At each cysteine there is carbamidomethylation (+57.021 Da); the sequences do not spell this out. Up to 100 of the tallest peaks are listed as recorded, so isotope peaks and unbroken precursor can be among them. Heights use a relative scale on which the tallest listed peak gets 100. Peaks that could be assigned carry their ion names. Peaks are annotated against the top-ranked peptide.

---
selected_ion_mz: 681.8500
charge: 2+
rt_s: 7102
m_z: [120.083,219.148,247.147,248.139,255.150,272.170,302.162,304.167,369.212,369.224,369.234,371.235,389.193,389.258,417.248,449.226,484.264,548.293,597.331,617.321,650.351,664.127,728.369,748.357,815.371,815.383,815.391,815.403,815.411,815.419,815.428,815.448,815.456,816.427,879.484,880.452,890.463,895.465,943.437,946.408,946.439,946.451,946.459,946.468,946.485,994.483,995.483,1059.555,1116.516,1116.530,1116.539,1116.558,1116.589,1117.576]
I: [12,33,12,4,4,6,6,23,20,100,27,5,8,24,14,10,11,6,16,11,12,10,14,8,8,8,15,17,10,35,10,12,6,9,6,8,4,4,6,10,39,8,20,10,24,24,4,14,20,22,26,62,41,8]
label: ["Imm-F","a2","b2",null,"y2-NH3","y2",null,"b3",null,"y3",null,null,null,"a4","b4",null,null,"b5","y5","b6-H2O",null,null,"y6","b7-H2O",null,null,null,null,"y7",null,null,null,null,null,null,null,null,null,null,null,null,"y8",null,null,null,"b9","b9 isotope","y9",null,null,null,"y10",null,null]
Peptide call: FVGLMSMIDPPR
Reliability: 0.99
Mods: none
Formula: C61H99N15O16S2
Calculated mass: 1361.6836 Da
Mass error: +1.4 ppm
Matched intensity: 46%
Taxon: Fasciola hepatica

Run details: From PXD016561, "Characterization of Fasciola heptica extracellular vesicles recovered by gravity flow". The sample comes from Fasciola hepatica. Extracellular vesicles from 5 h adult worm excretory-secretory culture, concentrated by gravity flow dialysis (1000 kDa) and 0.2 µm filtered; in-solution trypsin digestion, C18 stage tip, nanoLC-ESI-MS/MS on Orbitrap Fusion, Mascot/Scaffold search. Proteins were subjected to digestion with trypsin.